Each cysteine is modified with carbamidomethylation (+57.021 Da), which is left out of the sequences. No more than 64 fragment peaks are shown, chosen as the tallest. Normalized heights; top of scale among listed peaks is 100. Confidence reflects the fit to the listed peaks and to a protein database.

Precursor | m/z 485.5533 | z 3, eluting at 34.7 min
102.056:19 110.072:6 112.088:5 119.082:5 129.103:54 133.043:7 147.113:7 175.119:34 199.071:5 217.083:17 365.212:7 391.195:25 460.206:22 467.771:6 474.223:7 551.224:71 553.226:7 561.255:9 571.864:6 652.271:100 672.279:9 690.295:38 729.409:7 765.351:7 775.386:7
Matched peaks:
E immonium: 102.06
R-NH3 immonium: 112.09
C(cam) immonium: 133.04
y1: 175.12
b2-H2O: 199.07
b2: 217.08
y3: 391.20
b4: 460.21
int KDTE: 474.22
y4: 551.22
b5: 561.26
y5: 652.27
b6-H2O: 672.28
b6: 690.30
y6: 765.35
Sequence: TDKDTEITCSER (99%)
Modified residues: only the fixed ones
Elemental formula: C56H95N17O26S
Precursor mass error: +1.8 ppm
Explained intensity: 77%
Bonds covered: 8 of 11
Residues the ladder does not order: T1-D2, K3-D4, S10-E11

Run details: Species listed for the study: Homo sapiens and Mus musculus. Experimental condition: material: iPSC-derived cardiomyocytes; time: day 39 of differentiation; extract: mitochondria-enriched protein extract. The peptides result from digestion with trypsin. Mass spectrometer used: Q Exactive.